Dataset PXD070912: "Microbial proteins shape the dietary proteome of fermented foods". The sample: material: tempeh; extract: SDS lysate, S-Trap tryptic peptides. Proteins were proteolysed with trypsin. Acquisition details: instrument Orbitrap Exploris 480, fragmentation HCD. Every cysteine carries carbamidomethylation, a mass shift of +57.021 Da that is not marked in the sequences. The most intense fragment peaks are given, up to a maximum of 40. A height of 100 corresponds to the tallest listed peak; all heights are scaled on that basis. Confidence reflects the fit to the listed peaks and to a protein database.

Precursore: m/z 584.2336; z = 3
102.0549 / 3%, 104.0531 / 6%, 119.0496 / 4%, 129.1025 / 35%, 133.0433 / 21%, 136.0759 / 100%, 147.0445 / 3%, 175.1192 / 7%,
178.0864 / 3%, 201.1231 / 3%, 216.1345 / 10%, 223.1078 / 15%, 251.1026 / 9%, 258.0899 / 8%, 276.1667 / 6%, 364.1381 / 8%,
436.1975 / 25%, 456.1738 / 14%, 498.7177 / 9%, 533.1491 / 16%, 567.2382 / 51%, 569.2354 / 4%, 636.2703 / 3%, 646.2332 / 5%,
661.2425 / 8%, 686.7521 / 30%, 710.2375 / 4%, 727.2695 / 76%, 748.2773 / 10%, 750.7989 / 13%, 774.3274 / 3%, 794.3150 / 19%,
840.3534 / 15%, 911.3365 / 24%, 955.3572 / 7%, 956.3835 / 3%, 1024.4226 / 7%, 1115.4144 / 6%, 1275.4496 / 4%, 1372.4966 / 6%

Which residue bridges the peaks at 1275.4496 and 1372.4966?
The difference is 97.0470, which corresponds to proline (P), residue mass 97.0528.

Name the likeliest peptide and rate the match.
YSKPCCDLCMCTR - very strong, 99%

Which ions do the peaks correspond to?
175.1192 -> y1, 276.1667 -> y2, 436.1975 -> y3, 567.2382 -> y4, 727.2695 -> y5, 364.1381 -> y5++, 840.3534 -> y6, 1115.4144 -> y8, 1275.4496 -> y9, 1372.4966 -> y10, 686.7521 -> y10++, 750.7989 -> y11++, 794.3150 -> y12++, 251.1026 -> b2, 911.3365 -> b7, 456.1738 -> b7++, 1024.4226 -> b8, 710.2375 -> y5-NH3, 223.1078 -> a2, 216.1345 -> int(SK), 258.0899 -> int(PC), 533.1491 -> int(PCCD), 646.2332 -> int(PCCDL), 104.0531 -> Imm-M, 133.0433 -> Imm-C(cam), 136.0759 -> Imm-Y

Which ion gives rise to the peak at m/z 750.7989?
Peak m/z 750.7989 -> y11++: the last 11 residues (KPCCDLCMCTR), charge 2+.

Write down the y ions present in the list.
y1, y2, y3, y4, y5, y6, y8, y9, y10, y11 and y12.